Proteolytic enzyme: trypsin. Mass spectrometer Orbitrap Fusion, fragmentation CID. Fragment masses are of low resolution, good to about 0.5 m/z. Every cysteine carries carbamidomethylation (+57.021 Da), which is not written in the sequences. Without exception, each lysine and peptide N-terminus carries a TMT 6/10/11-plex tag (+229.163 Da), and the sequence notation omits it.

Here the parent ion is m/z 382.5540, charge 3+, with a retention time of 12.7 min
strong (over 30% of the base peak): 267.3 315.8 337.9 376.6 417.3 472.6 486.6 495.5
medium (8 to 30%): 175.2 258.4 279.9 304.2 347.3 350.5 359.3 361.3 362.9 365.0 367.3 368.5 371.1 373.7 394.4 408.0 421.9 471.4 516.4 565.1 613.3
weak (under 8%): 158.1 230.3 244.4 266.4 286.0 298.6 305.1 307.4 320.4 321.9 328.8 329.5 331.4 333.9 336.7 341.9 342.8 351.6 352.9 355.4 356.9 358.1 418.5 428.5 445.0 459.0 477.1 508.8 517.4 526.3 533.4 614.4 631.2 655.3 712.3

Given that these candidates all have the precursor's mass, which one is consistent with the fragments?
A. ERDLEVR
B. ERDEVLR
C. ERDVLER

The answer is C, ERDVLER.

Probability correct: 0.99
Matched peaks:
158.1	y1-NH3
175.2	y1
258.4	b2++
304.2	y2
315.8	b3++
331.4	a1
359.3	b1
376.6	parent-H2O+++
394.4	y6++
417.3	y3
418.5	y3 M+1
421.9	b5++
486.6	b6++
516.4	y4
517.4	y4 M+1
613.3	b3-NH3